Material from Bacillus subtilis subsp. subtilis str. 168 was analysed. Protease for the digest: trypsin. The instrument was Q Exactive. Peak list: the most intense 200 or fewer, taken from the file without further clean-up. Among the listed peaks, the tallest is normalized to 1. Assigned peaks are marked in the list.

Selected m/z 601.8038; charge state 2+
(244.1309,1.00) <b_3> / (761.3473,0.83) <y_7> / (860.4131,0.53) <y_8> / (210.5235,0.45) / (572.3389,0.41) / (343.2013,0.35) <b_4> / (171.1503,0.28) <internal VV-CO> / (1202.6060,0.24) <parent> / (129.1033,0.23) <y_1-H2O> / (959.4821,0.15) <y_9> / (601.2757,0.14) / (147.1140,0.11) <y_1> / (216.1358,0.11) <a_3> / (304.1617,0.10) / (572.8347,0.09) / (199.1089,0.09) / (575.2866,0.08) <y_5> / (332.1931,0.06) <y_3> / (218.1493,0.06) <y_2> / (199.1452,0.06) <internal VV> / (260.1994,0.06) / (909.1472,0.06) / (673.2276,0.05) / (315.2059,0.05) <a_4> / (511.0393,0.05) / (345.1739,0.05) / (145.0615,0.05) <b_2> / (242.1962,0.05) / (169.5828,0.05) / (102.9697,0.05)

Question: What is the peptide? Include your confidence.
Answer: SGVVVGENENAK
Certainty: 99%
Other possibilities: none

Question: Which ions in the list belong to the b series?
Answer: b2, b3 and b4.

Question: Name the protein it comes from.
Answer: Aryl-phospho-beta-D-glucosidase BglA (bglA, P42973), residues 193 to 204.